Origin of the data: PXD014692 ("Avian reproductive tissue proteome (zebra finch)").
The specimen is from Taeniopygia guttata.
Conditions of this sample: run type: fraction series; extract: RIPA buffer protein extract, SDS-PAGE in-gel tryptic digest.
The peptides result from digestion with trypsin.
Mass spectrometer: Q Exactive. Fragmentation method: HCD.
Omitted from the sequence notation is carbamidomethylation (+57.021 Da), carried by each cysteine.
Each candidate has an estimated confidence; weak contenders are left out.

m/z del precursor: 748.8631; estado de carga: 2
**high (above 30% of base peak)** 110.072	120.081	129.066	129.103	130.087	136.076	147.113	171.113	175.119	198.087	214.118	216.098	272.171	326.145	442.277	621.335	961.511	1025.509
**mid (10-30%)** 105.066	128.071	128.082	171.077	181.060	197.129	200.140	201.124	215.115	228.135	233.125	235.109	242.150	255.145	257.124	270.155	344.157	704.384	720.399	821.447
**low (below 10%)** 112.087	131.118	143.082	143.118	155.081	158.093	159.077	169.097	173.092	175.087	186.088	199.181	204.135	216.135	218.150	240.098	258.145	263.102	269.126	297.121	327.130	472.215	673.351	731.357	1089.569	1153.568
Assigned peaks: none
Suggested sequence: no peptide assigned
Precursor neutral mass: 1495.712 Da